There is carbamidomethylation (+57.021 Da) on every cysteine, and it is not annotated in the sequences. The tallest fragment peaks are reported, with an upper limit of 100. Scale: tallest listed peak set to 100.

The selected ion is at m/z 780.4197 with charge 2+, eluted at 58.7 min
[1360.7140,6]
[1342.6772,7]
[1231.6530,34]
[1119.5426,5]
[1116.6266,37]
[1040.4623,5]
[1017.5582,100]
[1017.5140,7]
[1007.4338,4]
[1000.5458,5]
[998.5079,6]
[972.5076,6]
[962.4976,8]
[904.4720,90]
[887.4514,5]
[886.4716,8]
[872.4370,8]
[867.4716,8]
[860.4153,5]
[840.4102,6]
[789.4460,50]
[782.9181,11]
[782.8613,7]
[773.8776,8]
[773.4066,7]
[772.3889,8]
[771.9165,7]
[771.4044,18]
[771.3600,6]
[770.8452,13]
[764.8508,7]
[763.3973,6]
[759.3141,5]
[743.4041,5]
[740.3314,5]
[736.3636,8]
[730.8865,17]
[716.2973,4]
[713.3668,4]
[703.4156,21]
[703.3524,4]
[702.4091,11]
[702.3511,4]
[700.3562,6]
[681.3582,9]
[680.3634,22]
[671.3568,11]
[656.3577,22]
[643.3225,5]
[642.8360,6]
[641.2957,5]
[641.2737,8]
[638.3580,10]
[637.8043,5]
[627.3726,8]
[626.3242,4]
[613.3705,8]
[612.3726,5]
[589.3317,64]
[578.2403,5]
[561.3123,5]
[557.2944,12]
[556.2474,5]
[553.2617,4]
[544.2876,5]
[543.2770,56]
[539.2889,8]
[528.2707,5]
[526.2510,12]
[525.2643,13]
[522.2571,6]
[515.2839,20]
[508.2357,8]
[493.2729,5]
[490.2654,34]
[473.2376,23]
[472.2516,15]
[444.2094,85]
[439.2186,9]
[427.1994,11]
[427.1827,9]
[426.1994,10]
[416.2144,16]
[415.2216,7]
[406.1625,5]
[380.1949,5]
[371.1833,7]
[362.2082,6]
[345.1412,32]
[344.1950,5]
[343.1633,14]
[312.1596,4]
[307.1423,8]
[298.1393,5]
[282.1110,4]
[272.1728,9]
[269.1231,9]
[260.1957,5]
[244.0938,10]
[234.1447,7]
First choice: VTQDVIDSIVQQSK
Estimated probability: 0.50
Close rivals: VTQDVLDSIVQQSK (prob. 0.50)
The I/L forms fit the peaks equally well.
Precursor neutral mass: 1558.825 Da
Interpreted peaks (first sequence): y2 234.1447; internal QD 244.0938; b3-NH3 312.1596; internal QDV 343.1633; y3-H2O 344.1950; internal TQD 345.1412; y3 362.2082; internal VIDS 415.2216; a4 416.2144; b4-H2O 426.1994; b4-NH3 427.1827; b4 444.2094; y4-H2O 472.2516; y4-NH3 473.2376; y4 490.2654; a5 515.2839; b5-H2O 525.2643; b5-NH3 526.2510; b5 543.2770; y5 589.3317; b6-H2O 638.3580; b6 656.3577; y12-H2O 2+ 671.3568; y12 2+ 680.3634; y6 702.4091; y13 2+ 730.8865; precursor-H2O 2+ 771.4044; y7 789.4460; b8-H2O 840.4102; y8-H2O 886.4716; y8-NH3 887.4514; y8 904.4720; y9 1017.5582; y10 1116.6266; y11 1231.6530; y12-NH3 1342.6772

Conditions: Derived from Adineta vaga. The sample: material: whole animal soluble protein extract. Proteolysis: trypsin. MS instrument: timsTOF Pro.